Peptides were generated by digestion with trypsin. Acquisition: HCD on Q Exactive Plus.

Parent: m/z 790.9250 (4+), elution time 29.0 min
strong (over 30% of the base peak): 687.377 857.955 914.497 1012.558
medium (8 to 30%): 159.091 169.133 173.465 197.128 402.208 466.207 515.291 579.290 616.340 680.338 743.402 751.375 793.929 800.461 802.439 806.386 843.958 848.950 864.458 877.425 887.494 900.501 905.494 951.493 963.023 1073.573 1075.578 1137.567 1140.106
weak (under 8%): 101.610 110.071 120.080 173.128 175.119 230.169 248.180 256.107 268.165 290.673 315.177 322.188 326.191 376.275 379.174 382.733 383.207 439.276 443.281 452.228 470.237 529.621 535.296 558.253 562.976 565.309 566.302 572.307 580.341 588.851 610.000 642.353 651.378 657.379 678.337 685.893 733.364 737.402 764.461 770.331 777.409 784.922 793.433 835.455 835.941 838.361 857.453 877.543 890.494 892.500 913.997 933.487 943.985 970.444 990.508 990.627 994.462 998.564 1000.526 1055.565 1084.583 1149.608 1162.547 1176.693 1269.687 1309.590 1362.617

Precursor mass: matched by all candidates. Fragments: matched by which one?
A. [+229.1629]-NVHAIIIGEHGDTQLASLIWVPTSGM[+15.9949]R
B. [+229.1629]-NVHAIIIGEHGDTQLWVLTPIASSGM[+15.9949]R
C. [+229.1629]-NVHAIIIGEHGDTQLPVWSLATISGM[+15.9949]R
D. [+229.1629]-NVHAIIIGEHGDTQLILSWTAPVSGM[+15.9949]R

C fits best. In terms of matched b and y ions, the counts are 24 for A, 24 for B, 34 for C and 25 for D.

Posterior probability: 99%
Marked peaks: H immonium 110.071 | W immonium 159.091 | int. PV-28 169.133 | y1 175.119 | int. PV 197.128 | intact tag 230.169 | b3(2+) 290.673 | y3-64 315.177 | int. HAI 322.188 | b4(2+) 326.191 | y3 379.174 | b5(2+) 382.733 | int. PVW 383.207 | y4-64 402.208 | b6(2+) 439.276 | b2 443.281 | y4 466.207 | int. PVWS 470.237 | y5-64 515.291 | b13(3+) 529.621 | b14(3+) 572.307 | y5 579.290 | b3 580.341 | b9(2+) 588.851 | b15(3+) 610.000 | y6-64 616.340 | b16(3+) 642.353 | b4 651.378 | b10(2+) 657.379 | y6 680.338 | b11(2+) 685.893 | y7-64 687.377 | y7-18 733.364 | b18(3+) 737.402 | b12(2+) 743.402 | y7 751.375 | b5 764.461 | b13-18(2+) 784.922 | b13(2+) 793.929 | y8-64 800.461 | b14-18(2+) 848.950 | b14(2+) 857.955 | y8 864.458 | b6 877.543 | y9-64 887.494 | b15-18(2+) 905.494 | b15(2+) 914.497 | y9-18 933.487 | y9 951.493 | b16(2+) 963.023 | b7 990.627 | b17(2+) 1012.558 | y10-64 1073.573 | y10 1137.567 | b19-18(2+) 1140.106 | b9 1176.693 | y12-64 1269.687